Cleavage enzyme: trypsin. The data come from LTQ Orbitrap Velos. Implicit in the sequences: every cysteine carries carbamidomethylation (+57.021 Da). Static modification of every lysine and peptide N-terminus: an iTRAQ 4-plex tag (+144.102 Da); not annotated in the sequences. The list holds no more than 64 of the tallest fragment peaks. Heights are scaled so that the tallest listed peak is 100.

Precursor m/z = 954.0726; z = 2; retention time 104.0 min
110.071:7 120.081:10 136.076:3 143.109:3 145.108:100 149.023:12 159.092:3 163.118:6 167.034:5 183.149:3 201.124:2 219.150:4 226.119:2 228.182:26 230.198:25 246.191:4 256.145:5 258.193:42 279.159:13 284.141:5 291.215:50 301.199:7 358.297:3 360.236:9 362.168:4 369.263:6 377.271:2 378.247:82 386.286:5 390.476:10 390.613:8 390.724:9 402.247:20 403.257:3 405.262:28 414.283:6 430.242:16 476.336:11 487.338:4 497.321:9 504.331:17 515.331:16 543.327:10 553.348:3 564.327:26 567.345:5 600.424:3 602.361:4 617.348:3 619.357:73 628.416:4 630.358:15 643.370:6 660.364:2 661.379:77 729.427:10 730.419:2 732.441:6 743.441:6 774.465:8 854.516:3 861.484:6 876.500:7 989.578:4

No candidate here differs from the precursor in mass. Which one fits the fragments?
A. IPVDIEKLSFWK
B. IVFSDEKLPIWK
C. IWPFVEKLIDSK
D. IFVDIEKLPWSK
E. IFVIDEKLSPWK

D: IFVDIEKLPWSK. Matching b and y ions: 2 for A, 3 for B, 4 for C, 12 for D and 9 for E.

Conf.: confident
Assignments:
291.215: y1
378.247: y2
564.327: y3
661.379: y4
774.465: y5
258.193: b1
405.262: b2
504.331: b3
619.357: b4
732.441: b5
861.484: b6
567.345: b7^2+
360.236: y2-H2O
643.370: y4-H2O
230.198: a1
377.271: a2
476.336: a3
256.145: int PW-CO
284.141: int PW
358.297: int KL-CO
362.168: int FVD
386.286: int KL
402.247: int EK
497.321: int IEK-H2O
515.331: int IEK
628.416: int IEKL
630.358: int DIEK
120.081: immonium F
159.092: immonium W
145.108: whole tag
403.257: int EK isotope